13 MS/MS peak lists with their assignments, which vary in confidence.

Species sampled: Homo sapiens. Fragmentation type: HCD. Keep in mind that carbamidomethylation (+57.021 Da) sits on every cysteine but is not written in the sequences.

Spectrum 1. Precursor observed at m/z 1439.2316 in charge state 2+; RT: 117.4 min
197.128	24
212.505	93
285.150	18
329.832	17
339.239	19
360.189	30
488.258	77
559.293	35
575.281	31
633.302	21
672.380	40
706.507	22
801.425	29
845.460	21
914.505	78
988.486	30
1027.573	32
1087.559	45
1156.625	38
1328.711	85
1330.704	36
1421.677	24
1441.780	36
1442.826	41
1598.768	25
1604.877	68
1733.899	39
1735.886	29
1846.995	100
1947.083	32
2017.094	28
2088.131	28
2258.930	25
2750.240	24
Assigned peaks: 197.128 is internal PV | 360.189 is internal PVY | 488.258 is y5 | 559.293 is y6 | 633.302 is internal PVYMAA | 672.380 is y7 | 801.425 is y8 | 914.505 is y9 | 1027.573 is y10 | 1156.625 is y11 | 1328.711 is y13 | 1441.780 is y14 | 1604.877 is y15 | 1733.899 is y16 | 1846.995 is y17 | 2017.094 is y19 | 2088.131 is y20
What it could be:
  (carb)-GAGAPVYMAAVLEYLTAEILELAGNAAR | probable, 90%

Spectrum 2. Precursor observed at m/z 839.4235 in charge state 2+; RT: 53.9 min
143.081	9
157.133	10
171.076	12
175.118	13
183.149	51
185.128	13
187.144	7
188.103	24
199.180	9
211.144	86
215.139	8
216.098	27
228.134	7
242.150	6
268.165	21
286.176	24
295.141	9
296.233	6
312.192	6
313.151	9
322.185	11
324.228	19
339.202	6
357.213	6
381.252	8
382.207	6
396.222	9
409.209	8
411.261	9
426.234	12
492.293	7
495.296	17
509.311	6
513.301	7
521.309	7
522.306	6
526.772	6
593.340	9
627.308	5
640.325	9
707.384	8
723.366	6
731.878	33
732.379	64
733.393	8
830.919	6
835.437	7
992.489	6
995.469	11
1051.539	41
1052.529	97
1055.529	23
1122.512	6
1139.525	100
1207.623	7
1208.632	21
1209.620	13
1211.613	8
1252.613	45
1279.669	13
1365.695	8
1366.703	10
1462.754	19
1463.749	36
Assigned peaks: 175.118 is y1 | 188.103 is a2 | 216.098 is b2 | 295.141 is b3-H2O | 312.192 is internal TPL | 313.151 is b3 | 322.185 is y2 | 324.228 is internal PLI | 409.209 is b4-NH3 | 411.261 is internal PLIS | 426.234 is b4 | 492.293 is y4 | 521.309 is b5-H2O | 593.340 is y5 | 707.384 is y6 | 723.366 is y13-NH3(2+) | 731.878 is y13(2+) | 835.437 is y7 | 995.469 is y8 | 1139.525 is y10 | 1252.613 is y11 | 1365.695 is y12 | 1366.703 is y12 iso1 | 1462.754 is y13
What it could be:
  NTPLISGCQNTGLFR | confident, 99%

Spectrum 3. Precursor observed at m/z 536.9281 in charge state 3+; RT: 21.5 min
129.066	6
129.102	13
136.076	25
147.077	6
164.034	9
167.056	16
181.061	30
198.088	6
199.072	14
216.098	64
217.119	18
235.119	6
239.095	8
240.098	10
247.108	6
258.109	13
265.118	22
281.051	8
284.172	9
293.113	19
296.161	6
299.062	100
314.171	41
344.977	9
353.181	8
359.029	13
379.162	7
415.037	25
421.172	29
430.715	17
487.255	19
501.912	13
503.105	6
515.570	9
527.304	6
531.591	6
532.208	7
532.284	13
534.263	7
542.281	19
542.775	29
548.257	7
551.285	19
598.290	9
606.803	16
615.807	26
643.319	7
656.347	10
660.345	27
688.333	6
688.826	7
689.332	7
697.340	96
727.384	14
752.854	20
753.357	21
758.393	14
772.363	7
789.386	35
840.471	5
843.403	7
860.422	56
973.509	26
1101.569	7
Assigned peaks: 136.076 is immonium Y | 198.088 is b2-H2O | 199.072 is b2-NH3 | 216.098 is b2 | 240.098 is internal EQ-H2O | 258.109 is internal EQ | 265.118 is internal YE-CO | 293.113 is internal YE | 296.161 is internal LAE-H2O | 314.171 is internal LAE | 379.162 is b3 | 421.172 is internal QYE | 430.715 is y7(2+) | 487.255 is y8(2+) | 527.304 is internal QNRK | 532.284 is y4 | 542.281 is y9-H2O(2+) | 542.775 is y9-NH3(2+) | 551.285 is y9(2+) | 606.803 is y10-H2O(2+) | 615.807 is y10(2+) | 643.319 is y5-NH3 | 660.345 is y5 | 688.333 is y11-H2O(2+) | 688.826 is y11-NH3(2+) | 689.332 is y11-NH3(2+) iso1 | 697.340 is y11(2+) | 752.854 is y12-NH3(2+) | 753.357 is y12-NH3(2+) iso1 | 772.363 is y6-NH3 | 789.386 is y6 | 843.403 is y7-NH3 | 860.422 is y7 | 973.509 is y8 | 1101.569 is y9
What it could be:
  SQYEQLAEQNRKD | confident, 99%

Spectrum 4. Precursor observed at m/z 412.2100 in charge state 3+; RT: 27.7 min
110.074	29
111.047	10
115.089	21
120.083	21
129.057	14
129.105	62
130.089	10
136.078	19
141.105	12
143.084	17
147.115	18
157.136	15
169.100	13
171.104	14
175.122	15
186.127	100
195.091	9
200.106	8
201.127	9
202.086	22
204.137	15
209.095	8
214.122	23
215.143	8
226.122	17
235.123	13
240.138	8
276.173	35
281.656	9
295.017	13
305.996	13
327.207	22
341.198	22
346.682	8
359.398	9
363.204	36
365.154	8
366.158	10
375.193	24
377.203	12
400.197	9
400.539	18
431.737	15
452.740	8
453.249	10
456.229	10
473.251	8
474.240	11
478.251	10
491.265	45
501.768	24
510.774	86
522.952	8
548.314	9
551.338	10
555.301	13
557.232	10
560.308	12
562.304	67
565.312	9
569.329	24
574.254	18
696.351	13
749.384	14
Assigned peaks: 110.074 is immonium H | 129.105 is y1-H2O | 130.089 is y1-NH3 | 147.115 is y1 | 171.104 is y3(2+) | 186.127 is y2-H2O | 204.137 is y2 | 341.198 is y3 | 346.682 is y6(2+) | 375.193 is y7(2+) | 431.737 is y8(2+) | 456.229 is y4 | 473.251 is y9-H2O(2+) | 501.768 is y10-H2O(2+) | 510.774 is y10(2+) | 555.301 is y5 | 560.308 is y11(2+) | 749.384 is y7
What it could be:
  N(deam)VGTIGHVDHGK | possible, 55%
  NVGTIGHVDHGK isolated at M+1 | unlikely, 35%

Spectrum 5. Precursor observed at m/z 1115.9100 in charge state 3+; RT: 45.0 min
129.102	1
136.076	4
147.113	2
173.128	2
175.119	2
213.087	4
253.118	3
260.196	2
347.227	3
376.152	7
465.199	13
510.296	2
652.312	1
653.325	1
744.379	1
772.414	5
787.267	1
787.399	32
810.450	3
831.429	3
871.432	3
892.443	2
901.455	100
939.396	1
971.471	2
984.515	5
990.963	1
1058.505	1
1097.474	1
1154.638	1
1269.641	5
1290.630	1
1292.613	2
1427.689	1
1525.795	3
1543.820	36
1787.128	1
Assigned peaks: 129.102 is y1-H2O | 136.076 is immonium Y | 147.113 is y1 | 260.196 is y2 | 347.227 is y3 | 510.296 is y4 | 744.379 is y6 | 787.399 is y13(2+) | 831.429 is y7 | 892.443 is y15-H2O(2+) | 901.455 is y15(2+)
What it could be:
  (ac)-KFAEEDKKLKERIDTRNELESYAYSLK | probable, 90%

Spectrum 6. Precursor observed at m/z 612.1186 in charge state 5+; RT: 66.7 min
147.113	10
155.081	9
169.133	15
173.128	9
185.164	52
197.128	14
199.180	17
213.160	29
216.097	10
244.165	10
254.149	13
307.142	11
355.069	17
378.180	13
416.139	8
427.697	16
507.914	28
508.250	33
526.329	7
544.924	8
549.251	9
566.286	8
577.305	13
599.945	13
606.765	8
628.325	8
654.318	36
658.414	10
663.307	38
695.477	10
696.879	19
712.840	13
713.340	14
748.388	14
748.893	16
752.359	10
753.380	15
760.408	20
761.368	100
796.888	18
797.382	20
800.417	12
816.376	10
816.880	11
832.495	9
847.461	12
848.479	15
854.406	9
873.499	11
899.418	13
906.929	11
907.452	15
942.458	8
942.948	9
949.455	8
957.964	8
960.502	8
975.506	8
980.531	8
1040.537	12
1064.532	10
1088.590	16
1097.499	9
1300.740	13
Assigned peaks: 147.113 is y1 | 155.081 is internal PG | 169.133 is internal PV-CO | 185.164 is a2 | 197.128 is internal PV | 213.160 is b2 | 216.097 is internal SAG | 307.142 is y2 | 378.180 is y3 | 507.914 is y13(3+) | 508.250 is y13(3+) iso1 | 549.251 is y9(2+) | 606.765 is y10(2+) | 628.325 is y5 | 663.307 is y11(2+) | 712.840 is y12(2+) | 713.340 is y12(2+) iso1 | 752.359 is y13-H2O(2+) | 761.368 is y13(2+) | 796.888 is y14(2+) | 906.929 is y16(2+) | 1097.499 is y9 | 1300.740 is b13
What it could be:
  VIILNHPGQISAGYAPVLDCHTAHIACK isolated at M+1 | probable, 90%

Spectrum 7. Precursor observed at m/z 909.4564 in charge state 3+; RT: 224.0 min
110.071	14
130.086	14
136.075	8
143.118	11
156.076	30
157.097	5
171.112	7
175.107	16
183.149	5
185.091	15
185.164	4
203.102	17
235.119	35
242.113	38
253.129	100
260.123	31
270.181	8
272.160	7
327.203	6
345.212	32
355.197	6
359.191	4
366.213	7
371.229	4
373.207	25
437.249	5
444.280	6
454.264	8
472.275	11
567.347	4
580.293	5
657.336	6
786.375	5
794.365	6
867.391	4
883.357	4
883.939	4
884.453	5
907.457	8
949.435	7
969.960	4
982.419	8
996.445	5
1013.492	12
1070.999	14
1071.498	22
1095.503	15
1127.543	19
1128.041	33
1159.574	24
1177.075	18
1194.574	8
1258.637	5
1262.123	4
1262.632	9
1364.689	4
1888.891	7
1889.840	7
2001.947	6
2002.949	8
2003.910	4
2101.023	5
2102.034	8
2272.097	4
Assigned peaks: 110.071 is immonium H | 136.075 is immonium Y | 143.118 is internal GI-CO | 156.076 is y1 | 157.097 is internal GV | 171.112 is internal GI | 175.107 is a2 | 185.091 is b2-H2O | 203.102 is b2 | 235.119 is y2-H2O | 242.113 is b3-H2O | 253.129 is y2 | 260.123 is b3 | 270.181 is internal GIV | 272.160 is internal TGI | 345.212 is a4 | 355.197 is b4-H2O | 366.213 is y3 | 371.229 is internal TGIV | 373.207 is b4 | 437.249 is y4 | 444.280 is a5 | 454.264 is b5-H2O | 472.275 is b5 | 567.347 is b6-H2O | 580.293 is y10(2+) | 657.336 is y6 | 786.375 is y7 | 883.939 is y16(2+) | 949.435 is y8 | 969.960 is y18(2+) | 1013.492 is y19(2+) | 1070.999 is y20(2+) | 1071.498 is y20(2+) iso1 | 1127.543 is y21(2+) | 1128.041 is y21(2+) iso1 | 1159.574 is y10 | 1177.075 is y22(2+) | 1258.637 is y11 | 1262.123 is y24(2+) | 1262.632 is y24(2+) iso1
What it could be:
  TTGIVLDSGDGVTHNVPIYEGYALPH isolated at M+1 | probable, 90%

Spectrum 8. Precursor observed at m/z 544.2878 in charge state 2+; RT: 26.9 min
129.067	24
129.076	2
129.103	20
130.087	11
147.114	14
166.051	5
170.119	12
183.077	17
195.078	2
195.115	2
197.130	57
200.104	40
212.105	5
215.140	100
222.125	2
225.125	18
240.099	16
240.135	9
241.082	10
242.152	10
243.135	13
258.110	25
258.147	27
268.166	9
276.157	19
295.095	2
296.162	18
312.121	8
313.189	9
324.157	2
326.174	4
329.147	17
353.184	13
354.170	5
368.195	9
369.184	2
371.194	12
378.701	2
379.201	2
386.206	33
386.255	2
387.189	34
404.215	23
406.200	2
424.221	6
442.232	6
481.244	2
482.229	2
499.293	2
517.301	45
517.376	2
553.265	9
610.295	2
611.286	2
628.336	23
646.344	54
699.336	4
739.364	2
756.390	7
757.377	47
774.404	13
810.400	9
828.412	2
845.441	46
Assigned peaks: 129.103 is y1-H2O | 130.087 is y1-NH3 | 147.114 is y1 | 200.104 is internal AQ | 215.140 is a2 | 225.125 is b2-H2O | 240.099 is internal QE-H2O | 242.152 is internal IQ | 243.135 is b2 | 258.110 is internal QE | 258.147 is y2-H2O | 276.157 is y2 | 296.162 is b3-H2O | 313.189 is internal IAQ | 329.147 is internal AQE | 353.184 is internal QEI-H2O | 371.194 is internal QEI | 378.701 is y6-H2O(2+) | 386.206 is y3-H2O | 387.189 is y3-NH3 | 404.215 is y3 | 424.221 is b4-H2O | 442.232 is b4 | 499.293 is y4-H2O | 517.301 is y4 | 553.265 is b5-H2O | 628.336 is y5-H2O | 646.344 is y5 | 756.390 is y6-H2O | 757.377 is y6-NH3 | 774.404 is y6 | 828.412 is y7-NH3 | 845.441 is y7
What it could be:
  EIAQEIQEK | confident, 99%

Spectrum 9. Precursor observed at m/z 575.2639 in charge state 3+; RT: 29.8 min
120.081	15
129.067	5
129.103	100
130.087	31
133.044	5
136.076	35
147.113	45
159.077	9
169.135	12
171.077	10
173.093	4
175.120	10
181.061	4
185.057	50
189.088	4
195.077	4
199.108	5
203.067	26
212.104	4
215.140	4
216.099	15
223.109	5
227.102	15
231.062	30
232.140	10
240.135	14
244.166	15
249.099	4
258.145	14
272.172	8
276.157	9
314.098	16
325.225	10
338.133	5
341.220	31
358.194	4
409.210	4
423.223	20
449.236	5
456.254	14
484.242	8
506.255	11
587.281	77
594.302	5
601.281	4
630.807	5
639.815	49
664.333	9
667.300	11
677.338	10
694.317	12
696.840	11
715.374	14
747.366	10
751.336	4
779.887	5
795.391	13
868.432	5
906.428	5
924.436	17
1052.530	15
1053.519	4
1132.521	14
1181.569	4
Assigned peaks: 120.081 is immonium F | 129.103 is y1-H2O | 130.087 is y1-NH3 | 147.113 is y1 | 203.067 is a2 | 231.062 is b2 | 258.145 is y2-H2O | 276.157 is y2 | 314.098 is b3-H2O | 423.223 is y3 | 484.242 is internal PEKE | 630.807 is y10-H2O(2+) | 639.815 is y10(2+) | 667.300 is y5 | 696.840 is y11(2+) | 747.366 is y12(2+) | 795.391 is y6 | 906.428 is y7-H2O | 924.436 is y7 | 1052.530 is y8 | 1181.569 is y9
What it could be:
  DDTNPEKEKEDFEK | confident, 99%

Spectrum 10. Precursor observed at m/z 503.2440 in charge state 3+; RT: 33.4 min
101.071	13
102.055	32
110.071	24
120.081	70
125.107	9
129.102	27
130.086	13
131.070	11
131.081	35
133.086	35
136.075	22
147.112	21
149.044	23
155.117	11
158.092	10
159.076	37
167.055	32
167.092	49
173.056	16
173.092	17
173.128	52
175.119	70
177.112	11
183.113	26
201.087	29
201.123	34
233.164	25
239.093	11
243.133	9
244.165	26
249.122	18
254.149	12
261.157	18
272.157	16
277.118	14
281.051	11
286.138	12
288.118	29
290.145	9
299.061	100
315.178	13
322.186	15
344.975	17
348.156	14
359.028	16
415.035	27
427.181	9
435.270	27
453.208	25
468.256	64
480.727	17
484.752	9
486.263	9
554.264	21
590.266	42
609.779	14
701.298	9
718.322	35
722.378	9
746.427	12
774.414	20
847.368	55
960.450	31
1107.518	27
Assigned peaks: 101.071 is immonium Q | 102.055 is immonium E | 110.071 is immonium H | 120.081 is immonium F | 131.081 is internal SA-CO | 136.075 is immonium Y | 158.092 is y1-NH3 | 159.076 is internal SA | 173.092 is internal AE-CO | 173.128 is a2 | 175.119 is y1 | 183.113 is b2-H2O | 201.087 is internal AE | 201.123 is b2 | 233.164 is internal FL-CO | 243.133 is internal LE | 244.165 is a3 | 249.122 is internal EF-CO | 254.149 is b3-H2O | 261.157 is internal FL | 272.157 is b3 | 277.118 is internal EF | 288.118 is internal SAE | 290.145 is y2 | 348.156 is internal AEF | 453.208 is y3 | 480.727 is y7(2+) | 554.264 is y8(2+) | 590.266 is y4 | 609.779 is y9-H2O(2+) | 701.298 is y5-NH3 | 718.322 is y5 | 847.368 is y6 | 960.450 is y7 | 1107.518 is y8
What it could be:
  LSAEFLEQHYDR | confident, 99%

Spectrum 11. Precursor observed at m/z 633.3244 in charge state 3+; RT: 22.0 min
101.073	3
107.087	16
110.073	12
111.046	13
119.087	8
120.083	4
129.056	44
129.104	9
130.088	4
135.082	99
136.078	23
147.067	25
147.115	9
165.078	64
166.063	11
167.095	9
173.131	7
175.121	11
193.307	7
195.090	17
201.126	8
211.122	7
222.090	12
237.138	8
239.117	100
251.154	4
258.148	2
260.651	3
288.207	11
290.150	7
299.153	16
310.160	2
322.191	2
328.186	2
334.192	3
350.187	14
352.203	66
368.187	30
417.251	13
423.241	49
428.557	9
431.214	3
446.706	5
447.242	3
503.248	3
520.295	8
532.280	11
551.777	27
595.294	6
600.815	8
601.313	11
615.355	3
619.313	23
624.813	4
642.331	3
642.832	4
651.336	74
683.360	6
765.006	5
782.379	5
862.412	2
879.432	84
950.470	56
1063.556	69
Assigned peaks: 110.073 is immonium H | 136.078 is immonium Y | 175.121 is y1 | 288.207 is y2 | 310.160 is y5(2+) | 322.191 is internal HLA | 334.192 is internal THL-H2O | 352.203 is internal THL | 417.251 is y3 | 423.241 is internal THLA | 431.214 is y7-H2O(2+) | 532.280 is y4 | 600.815 is y10(2+) | 601.313 is y10(2+) iso1 | 619.313 is y5 | 642.331 is y11-H2O(2+) | 642.832 is y11-H2O(2+) iso1 | 651.336 is y11(2+) | 782.379 is y6 | 862.412 is y7-NH3 | 879.432 is y7 | 950.470 is y8 | 1063.556 is y9
What it could be:
  (ac)-VDALRTHLAPYSDELR | confident, 99%

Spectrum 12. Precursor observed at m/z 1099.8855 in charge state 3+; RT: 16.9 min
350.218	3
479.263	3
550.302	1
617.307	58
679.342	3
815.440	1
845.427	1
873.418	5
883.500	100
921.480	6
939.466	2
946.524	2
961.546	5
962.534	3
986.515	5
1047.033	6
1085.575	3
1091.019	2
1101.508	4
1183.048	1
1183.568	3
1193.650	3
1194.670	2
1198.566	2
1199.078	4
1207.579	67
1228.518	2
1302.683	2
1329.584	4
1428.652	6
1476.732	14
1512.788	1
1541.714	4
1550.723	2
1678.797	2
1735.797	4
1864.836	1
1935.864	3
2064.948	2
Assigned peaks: 350.218 is internal VLH | 479.263 is internal VLHE | 939.466 is y8 | 1101.508 is y19(2+) | 1198.566 is y21-H2O(2+) | 1199.078 is y21-NH3(2+) | 1207.579 is y21(2+) | 1228.518 is y10 | 1329.584 is y11 | 1428.652 is y12 | 1541.714 is y13 | 1678.797 is y14 | 1735.797 is y15 | 1864.836 is y16 | 1935.864 is y17 | 2064.948 is y18
What it could be:
  (ac)-M(ox)SIGVPIKVLHEAEGHIVTCETNTGEVYR | probable, 90%

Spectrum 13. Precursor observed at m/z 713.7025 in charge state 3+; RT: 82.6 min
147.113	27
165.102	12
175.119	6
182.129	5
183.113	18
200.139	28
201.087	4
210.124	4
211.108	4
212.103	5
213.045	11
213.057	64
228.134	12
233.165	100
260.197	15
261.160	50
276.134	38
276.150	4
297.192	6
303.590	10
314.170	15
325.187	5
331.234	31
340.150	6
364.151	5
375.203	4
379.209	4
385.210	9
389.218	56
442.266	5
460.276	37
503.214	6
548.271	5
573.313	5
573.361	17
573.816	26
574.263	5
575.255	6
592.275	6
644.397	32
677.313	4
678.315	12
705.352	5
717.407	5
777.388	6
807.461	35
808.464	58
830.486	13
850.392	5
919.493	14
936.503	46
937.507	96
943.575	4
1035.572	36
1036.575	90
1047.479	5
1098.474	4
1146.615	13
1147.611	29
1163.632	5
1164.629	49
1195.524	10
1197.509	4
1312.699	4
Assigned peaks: 147.113 is y1 | 260.197 is y2 | 314.170 is internal AIE | 331.234 is y3 | 364.151 is internal EYA | 375.203 is internal FQV | 385.210 is internal AIEA | 389.218 is internal LFQ | 442.266 is y4-H2O | 460.276 is y4 | 503.214 is b4 | 573.313 is y10-H2O(2+) | 573.361 is y5 | 644.397 is y6 | 807.461 is y7 | 936.503 is y8 | 1035.572 is y9 | 1163.632 is y10
What it could be:
  (ac)-FSPEGRLFQVEYAIEAIK | probable, 90%